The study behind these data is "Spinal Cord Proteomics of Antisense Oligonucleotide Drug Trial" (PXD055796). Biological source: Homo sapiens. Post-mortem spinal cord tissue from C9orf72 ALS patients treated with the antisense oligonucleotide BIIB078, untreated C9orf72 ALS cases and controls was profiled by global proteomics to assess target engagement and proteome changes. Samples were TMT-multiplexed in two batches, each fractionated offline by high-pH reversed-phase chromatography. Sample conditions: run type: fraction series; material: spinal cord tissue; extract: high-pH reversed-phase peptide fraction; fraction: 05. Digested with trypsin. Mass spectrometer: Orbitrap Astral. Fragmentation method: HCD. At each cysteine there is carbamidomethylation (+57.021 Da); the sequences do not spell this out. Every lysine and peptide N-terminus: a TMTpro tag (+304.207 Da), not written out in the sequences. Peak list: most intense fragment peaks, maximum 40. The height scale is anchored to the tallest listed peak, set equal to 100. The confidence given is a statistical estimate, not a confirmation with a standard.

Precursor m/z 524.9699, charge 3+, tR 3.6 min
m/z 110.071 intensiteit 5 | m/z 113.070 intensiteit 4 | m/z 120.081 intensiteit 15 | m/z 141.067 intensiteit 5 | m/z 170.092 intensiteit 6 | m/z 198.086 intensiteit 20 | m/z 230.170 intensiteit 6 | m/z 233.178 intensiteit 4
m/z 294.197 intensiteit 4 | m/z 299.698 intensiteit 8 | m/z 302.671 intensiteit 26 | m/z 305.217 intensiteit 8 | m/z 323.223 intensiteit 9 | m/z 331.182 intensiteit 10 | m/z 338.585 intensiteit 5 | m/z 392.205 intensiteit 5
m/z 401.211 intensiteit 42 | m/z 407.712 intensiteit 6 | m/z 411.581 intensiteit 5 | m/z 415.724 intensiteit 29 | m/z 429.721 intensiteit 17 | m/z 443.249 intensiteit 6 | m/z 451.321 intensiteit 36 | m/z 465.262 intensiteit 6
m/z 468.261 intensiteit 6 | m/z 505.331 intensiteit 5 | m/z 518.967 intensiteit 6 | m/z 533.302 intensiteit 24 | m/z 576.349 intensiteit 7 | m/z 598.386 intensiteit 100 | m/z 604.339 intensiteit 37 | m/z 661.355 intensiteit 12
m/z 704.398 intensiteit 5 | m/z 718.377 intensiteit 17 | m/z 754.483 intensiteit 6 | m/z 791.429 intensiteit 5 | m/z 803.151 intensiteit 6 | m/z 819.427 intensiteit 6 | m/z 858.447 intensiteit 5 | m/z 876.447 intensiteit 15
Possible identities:
1) GGGGAGGTGVFK (firm)
PTMs: only the fixed ones
Elemental formula: C57[13C]14H115N15[15N]4O20
Theoretical neutral mass: 1571.8917 Da
Explained intensity: 53%
Bonds covered: 8 of 11
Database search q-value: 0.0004
Observed mass: 1571.888 Da
Residues the ladder does not order: G1-G4
Annotation:
y2: 598.386
b5: 604.339
y1: 451.321
b4: 533.302
b7: 718.377
F immonium: 120.081
b9: 876.447
b6: 661.355
y2(2+): 299.698
b8: 819.427
prec-18(3+): 518.967
y4: 754.483
a8: 791.429
b9-18: 858.447